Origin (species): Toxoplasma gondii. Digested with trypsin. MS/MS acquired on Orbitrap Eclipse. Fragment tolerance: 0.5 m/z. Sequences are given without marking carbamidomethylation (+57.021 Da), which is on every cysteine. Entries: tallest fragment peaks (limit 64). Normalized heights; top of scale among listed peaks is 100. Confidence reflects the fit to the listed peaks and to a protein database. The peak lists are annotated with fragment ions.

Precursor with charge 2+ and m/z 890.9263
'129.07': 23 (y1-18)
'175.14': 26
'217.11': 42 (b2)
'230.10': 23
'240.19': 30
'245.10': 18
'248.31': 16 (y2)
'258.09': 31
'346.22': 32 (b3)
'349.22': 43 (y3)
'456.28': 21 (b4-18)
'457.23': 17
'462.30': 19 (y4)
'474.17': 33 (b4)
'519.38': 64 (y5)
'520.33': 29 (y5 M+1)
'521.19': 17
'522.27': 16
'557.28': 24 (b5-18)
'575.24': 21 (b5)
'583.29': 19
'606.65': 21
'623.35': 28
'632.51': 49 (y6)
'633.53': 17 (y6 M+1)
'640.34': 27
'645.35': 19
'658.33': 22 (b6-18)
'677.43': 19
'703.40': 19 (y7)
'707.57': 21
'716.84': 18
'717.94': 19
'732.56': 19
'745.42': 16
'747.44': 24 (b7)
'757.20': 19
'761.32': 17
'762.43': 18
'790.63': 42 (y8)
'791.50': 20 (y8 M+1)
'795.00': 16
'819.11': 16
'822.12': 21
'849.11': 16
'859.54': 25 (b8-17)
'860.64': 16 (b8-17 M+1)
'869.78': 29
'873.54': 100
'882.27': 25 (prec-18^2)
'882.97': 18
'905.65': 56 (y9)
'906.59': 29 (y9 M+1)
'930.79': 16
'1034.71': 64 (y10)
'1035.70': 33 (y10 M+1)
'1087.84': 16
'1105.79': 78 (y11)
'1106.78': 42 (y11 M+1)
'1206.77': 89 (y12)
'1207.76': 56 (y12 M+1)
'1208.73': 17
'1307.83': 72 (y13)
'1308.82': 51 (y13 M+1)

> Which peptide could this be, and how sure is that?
{"TDEQTTAEDSALGLTTK": "99%"}

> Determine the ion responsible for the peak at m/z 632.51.
The ion observed at m/z 632.51 is y6. It represents the last 6 residues (LGLTTK), charge 1+.

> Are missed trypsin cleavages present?
No site was missed.

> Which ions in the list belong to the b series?
b2, b3, b4, b5 and b7.